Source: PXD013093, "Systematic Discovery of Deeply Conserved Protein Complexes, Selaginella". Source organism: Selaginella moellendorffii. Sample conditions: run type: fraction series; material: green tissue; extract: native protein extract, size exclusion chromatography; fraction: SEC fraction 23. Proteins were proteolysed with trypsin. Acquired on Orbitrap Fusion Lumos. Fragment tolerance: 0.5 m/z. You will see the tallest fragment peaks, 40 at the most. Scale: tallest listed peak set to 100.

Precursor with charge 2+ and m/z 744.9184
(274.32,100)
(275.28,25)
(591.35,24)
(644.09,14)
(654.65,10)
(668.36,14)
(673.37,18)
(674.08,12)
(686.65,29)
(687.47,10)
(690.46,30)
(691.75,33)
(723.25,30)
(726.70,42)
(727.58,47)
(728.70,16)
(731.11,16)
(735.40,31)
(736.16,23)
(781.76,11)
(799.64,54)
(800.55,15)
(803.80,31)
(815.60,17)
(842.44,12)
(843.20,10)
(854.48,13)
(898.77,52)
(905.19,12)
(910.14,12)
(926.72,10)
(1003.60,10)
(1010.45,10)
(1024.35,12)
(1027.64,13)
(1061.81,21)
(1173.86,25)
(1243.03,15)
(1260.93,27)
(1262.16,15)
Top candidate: ADIQYVLSGLLSPL - moderate, 80%
Measured neutral mass: 1487.822 Da
Assigned peaks: 591.35 b5, 673.37 b6-NH3, 686.65 y7, 687.47 y7 isotope, 690.46 b6, 781.76 y8-H2O, 799.64 y8, 800.55 y8 isotope, 803.80 b7, 898.77 y9, 1061.81 y10, 1173.86 b11, 1260.93 b12